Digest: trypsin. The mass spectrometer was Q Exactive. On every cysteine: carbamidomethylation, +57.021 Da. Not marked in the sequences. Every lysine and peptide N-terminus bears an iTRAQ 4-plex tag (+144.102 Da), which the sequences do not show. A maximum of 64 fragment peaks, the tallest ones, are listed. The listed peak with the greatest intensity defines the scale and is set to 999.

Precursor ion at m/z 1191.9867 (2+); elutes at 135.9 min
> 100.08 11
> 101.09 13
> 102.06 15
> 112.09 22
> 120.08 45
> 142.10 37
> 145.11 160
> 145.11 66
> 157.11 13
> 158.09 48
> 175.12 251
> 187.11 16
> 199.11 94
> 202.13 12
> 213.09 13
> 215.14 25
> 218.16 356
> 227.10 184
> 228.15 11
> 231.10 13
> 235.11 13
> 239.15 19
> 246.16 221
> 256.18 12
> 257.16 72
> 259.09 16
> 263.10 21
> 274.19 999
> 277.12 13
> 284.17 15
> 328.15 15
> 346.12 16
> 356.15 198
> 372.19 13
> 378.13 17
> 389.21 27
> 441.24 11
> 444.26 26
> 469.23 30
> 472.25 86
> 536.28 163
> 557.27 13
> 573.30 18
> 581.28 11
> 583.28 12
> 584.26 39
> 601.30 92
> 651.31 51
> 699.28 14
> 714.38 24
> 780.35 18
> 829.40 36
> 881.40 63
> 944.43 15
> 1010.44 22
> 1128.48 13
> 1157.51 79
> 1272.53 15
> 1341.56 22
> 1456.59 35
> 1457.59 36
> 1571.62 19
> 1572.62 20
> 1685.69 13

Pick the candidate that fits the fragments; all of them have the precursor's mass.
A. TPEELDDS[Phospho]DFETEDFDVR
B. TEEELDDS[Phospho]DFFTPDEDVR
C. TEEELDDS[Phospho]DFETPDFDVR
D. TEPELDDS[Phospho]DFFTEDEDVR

TPEELDDS[Phospho]DFETEDFDVR, choice A.

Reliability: high, 99%
Ion assignments: 175.12 y1 +R, 274.19 y2 +V, 389.21 y3 +D, 536.28 y4 +F, 651.31 y5 +D, 780.35 y6 +E, 881.40 y7 +T, 1010.44 y8 +E, 1157.51 y9 +F, 1272.53 y10 +D, 246.16 b1 +T, 472.25 b3 +PE, 601.30 b4 +E, 714.38 b5 +L, 829.40 b6 +D, 944.43 b7 +D, 157.11 y1-H2O, 158.09 y1-NH3, 256.18 y2-H2O, 257.16 y2-NH3, 372.19 y3-NH3, 1341.56 y11-H3PO4, 1456.59 y12-H3PO4, 1571.62 y13-H3PO4, 583.28 b4-H2O, 1128.48 b9-H3PO4, 218.16 a1, 444.26 a3, 573.30 a4, 199.11 int PE-CO, 213.09 int ET-H2O, 227.10 int PE, 231.10 int ET, 235.11 int DF-CO, 259.09 int EE, 263.10 int DF, 277.12 int FE, 346.12 int TED, 356.15 int PEE, 378.13 int DFD, 469.23 int PEEL, 584.26 int PEELD, 699.28 int PEELDD, 102.06 imm E, 112.09 imm R-NH3, 120.08 imm F, 145.11 tag ion, 1457.59 y12-H3PO4 M+1, 1572.62 y13-H3PO4 M+1